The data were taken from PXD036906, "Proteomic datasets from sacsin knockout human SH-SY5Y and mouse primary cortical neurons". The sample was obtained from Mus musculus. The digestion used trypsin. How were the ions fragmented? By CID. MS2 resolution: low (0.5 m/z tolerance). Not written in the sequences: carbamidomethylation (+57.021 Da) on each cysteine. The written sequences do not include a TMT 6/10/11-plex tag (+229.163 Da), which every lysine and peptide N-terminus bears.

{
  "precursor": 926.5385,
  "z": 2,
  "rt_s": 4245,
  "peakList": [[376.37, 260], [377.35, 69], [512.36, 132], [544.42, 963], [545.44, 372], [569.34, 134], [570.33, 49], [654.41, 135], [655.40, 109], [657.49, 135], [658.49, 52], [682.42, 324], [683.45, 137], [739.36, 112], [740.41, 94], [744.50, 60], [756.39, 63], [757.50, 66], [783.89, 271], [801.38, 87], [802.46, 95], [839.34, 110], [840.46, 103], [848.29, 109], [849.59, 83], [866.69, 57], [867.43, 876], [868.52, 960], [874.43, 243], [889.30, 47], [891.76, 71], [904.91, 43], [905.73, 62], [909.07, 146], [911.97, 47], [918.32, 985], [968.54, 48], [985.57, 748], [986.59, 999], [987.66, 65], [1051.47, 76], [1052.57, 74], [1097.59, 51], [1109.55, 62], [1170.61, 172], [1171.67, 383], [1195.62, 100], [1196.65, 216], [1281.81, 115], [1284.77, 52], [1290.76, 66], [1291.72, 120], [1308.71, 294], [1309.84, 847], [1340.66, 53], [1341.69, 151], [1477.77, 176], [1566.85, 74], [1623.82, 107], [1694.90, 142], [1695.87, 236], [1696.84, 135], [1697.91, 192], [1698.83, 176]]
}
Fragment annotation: 376.37: y1 +K | 544.42: y3 +PA | 657.49: y4 +L | 744.50: y5 +S | 801.38: y6 +G | 985.57: y8 +PS | 1170.61: y10 +GQ | 1340.66: y12 +GL | 512.36: b3 +GPQ | 569.34: b4 +G | 682.42: b5 +L | 739.36: b6 +G | 867.43: b7 +Q | 1051.47: b9 +PS | 1195.62: b11 +GS | 1308.71: b12 +L | 968.54: y8-NH3 | 1290.76: b12-H2O | 1291.72: b12-NH3 | 654.41: a5 | 377.35: y1+i | 545.44: y3+i | 570.33: b4+i | 658.49: y4+i | 683.45: b5+i
Possible peptides:
- GPQGLGQPSGSLPAK 0.99
Modifications: only the fixed ones
Elemental formula: C76[13C]8H140N20[15N]2O24
Explained intensity: 41%
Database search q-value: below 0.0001
Source protein: Protein bassoon (Bsn, O88737)
Taxon: Mus musculus
Measured neutral mass: 1851.062 Da